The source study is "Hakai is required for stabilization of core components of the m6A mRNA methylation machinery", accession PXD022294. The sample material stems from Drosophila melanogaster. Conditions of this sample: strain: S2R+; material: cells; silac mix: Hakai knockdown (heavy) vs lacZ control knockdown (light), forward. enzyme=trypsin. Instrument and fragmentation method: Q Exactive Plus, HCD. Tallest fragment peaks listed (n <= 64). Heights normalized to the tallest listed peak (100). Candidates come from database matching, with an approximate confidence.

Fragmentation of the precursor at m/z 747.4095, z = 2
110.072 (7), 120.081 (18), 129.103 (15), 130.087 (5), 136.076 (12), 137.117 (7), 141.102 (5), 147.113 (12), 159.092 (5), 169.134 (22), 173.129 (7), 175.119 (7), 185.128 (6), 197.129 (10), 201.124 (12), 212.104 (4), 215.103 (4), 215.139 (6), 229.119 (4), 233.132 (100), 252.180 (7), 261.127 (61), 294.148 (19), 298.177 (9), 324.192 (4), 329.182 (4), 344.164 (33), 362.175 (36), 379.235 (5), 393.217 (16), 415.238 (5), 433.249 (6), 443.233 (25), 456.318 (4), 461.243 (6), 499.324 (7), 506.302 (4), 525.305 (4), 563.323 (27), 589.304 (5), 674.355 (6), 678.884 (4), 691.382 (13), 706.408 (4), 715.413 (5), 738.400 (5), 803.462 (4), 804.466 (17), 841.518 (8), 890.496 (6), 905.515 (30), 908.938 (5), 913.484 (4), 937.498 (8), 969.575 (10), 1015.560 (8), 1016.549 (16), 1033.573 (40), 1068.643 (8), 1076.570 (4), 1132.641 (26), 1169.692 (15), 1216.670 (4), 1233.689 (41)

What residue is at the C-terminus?
Lysine [K].

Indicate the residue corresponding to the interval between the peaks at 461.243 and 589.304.
The observed gap, 128.061, agrees with the residue mass of glutamine (Q), 128.059.

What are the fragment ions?
y1 = 147.113, y2 = 294.148, y3 = 393.217, y4 = 506.302, y5 = 563.323, y6 = 691.382, y7 = 804.466, y8 = 905.515, y9 = 1033.573, y10 = 1132.641, y11 = 1233.689, b2 = 261.127, b3 = 362.175, b4 = 461.243, b5 = 589.304, y1-18 = 129.103, y1-17 = 130.087, y5-64 = 499.324, y6-17 = 674.355, y8-64 = 841.518, y9-64 = 969.575, y9-18 = 1015.560, y9-17 = 1016.549, y10-64 = 1068.643, y11-64 = 1169.692, y11-17 = 1216.670, b2-64 = 197.129, b3-64 = 298.177, b3-18 = 344.164, b4-18 = 443.233, b5-64 = 525.305, b8-18 = 913.484, a2 = 233.132, a4 = 433.249, prec-64^2 = 715.413, prec-18^2 = 738.400, int(TV-28) = 173.129, int(TV) = 201.124, int(IT) = 215.139, int(TVQ) = 329.182

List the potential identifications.
- M[Oxidation]ITVQTLQGLVM[Oxidation]K	99%

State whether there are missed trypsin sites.
None were missed.